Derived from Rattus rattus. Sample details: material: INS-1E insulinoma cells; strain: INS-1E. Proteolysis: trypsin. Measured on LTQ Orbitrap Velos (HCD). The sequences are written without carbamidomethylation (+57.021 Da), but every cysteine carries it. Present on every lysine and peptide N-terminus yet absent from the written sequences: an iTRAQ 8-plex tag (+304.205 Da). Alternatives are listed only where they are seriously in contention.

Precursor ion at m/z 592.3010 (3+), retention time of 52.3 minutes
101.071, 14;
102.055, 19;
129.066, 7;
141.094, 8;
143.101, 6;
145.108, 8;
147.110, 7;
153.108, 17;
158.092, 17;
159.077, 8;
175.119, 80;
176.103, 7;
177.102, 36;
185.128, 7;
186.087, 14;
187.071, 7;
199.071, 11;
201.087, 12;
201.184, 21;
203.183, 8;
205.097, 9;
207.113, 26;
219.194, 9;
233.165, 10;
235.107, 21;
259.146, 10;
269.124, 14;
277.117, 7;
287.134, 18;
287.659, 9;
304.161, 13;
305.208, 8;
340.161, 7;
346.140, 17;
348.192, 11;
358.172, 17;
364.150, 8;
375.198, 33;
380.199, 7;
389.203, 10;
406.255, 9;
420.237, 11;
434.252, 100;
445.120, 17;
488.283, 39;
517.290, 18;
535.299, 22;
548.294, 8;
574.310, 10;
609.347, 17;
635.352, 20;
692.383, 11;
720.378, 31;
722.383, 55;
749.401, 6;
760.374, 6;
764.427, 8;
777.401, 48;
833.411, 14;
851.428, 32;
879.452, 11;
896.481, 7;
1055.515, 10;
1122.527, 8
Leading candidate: ETGQGFESFLAER
Estimated confidence: very strong, 99%
Elemental formula: C71[13C]7H119N20[15N]O26 | Theoretical neutral mass: 1773.8840 Da | Mass error: -1.6 ppm | Share of listed intensity explained: 76% | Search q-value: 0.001 | Order not fixed by the main ion series: G3-Q4
Interpreted peaks: 101.071 imm. Q, 102.055 imm. E, 158.092 y1-NH3, 159.077 internal TG, 175.119 y1, 177.102 internal GF-CO, 185.128 internal LA, 186.087 internal GQ, 201.087 internal AE, 205.097 internal GF, 207.113 internal SF-CO, 235.107 internal SF, 277.117 internal FE, 287.134 y2-NH3, 304.161 y2, 305.208 intact tag, 346.140 internal FES-H2O, 348.192 internal SFL, 358.172 y3-NH3, 364.150 internal FES, 375.198 y3, 406.255 a1, 434.252 b1, 488.283 y4, 517.290 b2-H2O, 535.299 b2, 574.310 b3-H2O, 635.352 y5, 692.383 a4, 720.378 b4, 722.383 y6, 749.401 a5, 760.374 b5-NH3, 777.401 b5, 833.411 y7-H2O, 851.428 y7, 1055.515 y9, 1122.527 b8-H2O